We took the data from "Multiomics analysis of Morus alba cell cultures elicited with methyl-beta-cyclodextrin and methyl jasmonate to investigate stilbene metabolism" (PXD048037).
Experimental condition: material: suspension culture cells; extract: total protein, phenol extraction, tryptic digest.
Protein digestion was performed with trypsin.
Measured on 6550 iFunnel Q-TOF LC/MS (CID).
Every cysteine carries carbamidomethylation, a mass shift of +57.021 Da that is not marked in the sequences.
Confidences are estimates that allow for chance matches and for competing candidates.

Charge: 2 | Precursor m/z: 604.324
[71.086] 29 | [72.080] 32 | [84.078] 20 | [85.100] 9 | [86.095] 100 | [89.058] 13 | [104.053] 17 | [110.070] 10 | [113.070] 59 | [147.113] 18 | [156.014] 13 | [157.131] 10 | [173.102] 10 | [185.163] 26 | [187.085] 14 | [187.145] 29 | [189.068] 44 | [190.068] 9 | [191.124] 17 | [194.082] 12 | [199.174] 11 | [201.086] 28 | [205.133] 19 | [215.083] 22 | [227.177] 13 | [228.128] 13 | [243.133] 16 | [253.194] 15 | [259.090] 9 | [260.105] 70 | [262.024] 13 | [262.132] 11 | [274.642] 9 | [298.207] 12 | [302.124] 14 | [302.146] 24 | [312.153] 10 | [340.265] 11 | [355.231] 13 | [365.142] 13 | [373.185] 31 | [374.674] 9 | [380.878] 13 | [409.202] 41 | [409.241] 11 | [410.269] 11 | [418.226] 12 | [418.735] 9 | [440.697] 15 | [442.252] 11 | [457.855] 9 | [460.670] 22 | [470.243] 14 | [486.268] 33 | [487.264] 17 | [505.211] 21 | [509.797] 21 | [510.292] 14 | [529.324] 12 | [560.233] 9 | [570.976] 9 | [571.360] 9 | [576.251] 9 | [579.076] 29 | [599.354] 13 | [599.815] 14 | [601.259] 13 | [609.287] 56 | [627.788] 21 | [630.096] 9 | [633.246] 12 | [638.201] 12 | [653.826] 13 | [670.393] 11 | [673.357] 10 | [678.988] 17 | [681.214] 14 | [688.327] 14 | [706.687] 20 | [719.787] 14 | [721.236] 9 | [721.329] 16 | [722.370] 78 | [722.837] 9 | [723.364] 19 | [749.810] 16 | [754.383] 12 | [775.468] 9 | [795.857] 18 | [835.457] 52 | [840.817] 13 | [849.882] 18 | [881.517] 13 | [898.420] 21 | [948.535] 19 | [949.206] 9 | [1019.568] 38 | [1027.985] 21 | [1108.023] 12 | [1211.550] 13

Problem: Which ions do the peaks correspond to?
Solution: 86.095 -> L/I immonium | 104.053 -> M immonium | 147.113 -> y1+ | 189.068 -> b2+ | 260.105 -> b3+ | 373.185 -> b4+ | 409.202 -> y3+ | 418.226 -> y7++ | 486.268 -> b5+ | 510.292 -> y9++ | 571.360 -> a6+ | 599.354 -> b6+ | 609.287 -> y5+ | 670.393 -> b7+ | 722.370 -> y6+ | 835.457 -> y7+ | 948.535 -> y8+ | 1019.568 -> y9+

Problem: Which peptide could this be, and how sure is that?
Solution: GMALLLAEFDK (99%)

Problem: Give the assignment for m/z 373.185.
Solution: The signal at m/z 373.185 is annotated b4+: the first 4 residues (GMAL), charge 1+.

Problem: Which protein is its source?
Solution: ATP synthase 24 kDa subunit (L484_005188, W9QC63, Morus notabilis), residues 268 to 278.